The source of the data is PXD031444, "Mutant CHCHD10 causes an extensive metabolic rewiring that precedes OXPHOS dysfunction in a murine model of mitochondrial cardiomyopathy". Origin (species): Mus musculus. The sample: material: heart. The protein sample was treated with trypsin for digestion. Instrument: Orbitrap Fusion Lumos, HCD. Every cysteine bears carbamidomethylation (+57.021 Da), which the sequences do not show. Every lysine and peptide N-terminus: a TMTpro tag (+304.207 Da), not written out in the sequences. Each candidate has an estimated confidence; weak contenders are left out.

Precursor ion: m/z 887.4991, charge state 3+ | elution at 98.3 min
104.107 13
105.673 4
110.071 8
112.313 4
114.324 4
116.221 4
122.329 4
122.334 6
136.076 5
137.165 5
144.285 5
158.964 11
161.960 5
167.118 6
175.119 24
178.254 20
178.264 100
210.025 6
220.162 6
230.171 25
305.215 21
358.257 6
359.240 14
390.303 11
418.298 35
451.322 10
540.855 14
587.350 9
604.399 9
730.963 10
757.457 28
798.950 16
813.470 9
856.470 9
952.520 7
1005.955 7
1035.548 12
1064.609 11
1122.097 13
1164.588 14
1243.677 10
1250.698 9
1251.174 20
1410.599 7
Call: IVSMTLDKEYDVAVEAIR
Confidence: secure, 99%
Not ruled out: none close
Modifications: only the fixed ones
Calculated mass: 2659.4752 Da
Mass error: +0.1 ppm
Backbone bonds with an ion: 10 of 17
Protein match: Cohesin subunit SA-1 (Stag1, Q9D3E6)
Protein's organism: Mus musculus
Residues whose order the peaks leave open: V2-S3, M4-L6, Y10-D11, V12-A13, V14-E15, A16-I17
Assignments:
418.298,b1
757.457,y7
175.119,y1
305.215,intact tag
798.950,y11²⁺
359.240,y3
1164.588,y10
1122.097,y17²⁺
1035.548,y9
390.303,a1
856.470,y12²⁺
813.470,b9²⁺
604.399,b3
587.350,y5
952.520,b11²⁺
136.076,imm. Y